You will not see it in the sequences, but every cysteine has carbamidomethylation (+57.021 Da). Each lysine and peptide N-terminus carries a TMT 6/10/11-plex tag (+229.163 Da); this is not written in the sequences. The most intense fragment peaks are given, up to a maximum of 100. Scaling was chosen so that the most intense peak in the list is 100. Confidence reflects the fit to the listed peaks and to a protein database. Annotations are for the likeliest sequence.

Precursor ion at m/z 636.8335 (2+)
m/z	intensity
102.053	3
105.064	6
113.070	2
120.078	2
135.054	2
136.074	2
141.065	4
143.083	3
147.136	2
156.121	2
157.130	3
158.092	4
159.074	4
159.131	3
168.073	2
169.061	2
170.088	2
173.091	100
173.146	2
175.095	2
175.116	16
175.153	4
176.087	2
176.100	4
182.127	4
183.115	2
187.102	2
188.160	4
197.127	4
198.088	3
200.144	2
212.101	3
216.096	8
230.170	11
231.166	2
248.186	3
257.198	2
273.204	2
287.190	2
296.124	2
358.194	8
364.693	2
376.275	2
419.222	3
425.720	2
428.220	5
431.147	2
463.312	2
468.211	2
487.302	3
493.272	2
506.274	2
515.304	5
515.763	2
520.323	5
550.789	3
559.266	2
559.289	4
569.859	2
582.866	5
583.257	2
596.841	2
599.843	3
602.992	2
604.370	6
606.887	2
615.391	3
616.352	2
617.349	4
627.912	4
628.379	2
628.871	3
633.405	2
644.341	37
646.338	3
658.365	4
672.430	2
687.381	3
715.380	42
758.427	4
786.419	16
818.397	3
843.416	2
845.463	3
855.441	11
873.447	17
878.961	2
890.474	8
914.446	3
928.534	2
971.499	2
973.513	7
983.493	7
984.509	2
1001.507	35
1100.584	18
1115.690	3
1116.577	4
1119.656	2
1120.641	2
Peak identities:
mz,ion
173.091,y2 +PG
515.304,b3 +DGL
644.341,b4 +E
715.380,b5 +A
786.419,b6 +A
873.447,b7 +S
1001.507,b8 +Q
1100.584,b9 +V
855.441,b7-H2O
983.493,b8-H2O
487.302,a3
616.352,a4
687.381,a5
758.427,a6
973.513,a8
141.065,int(AS-H2O)
143.083,int(AA)
159.074,int(AS)
197.127,int(VP)
198.088,int(SQ-H2O)
216.096,int(SQ)
230.170,whole tag
Putative IDs: {"DGLEAASQVPG": "very high, 99%"}
PTMs: only the fixed ones | Chemical formula: C51[13C]4H90N13[15N]O20 | Theoretical neutral mass: 1271.6560 Da | Intensity explained: 59% | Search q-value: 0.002 | Precursor neutral mass: 1271.652 Da

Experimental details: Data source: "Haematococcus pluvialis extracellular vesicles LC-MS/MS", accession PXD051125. EVs isolated from culture medium; proteins extracted with an exosome protein kit, reduced with DTT, alkylated with iodoacetamide, trypsin digested, C18 desalted, TMT labelled, HPLC fractionated, LC-MS/MS, MaxQuant. Conditions of this sample: organism: Haematococcus pluvialis; material: extracellular vesicles from culture medium; treatment: high light (350 µmol/m2/s) and sodium acetate (45 mM) stress; extract: exosome protein extraction kit, tryptic peptides; method: TMT labelling, HPLC fractionation, LC-MS/MS. Proteins were subjected to digestion with trypsin.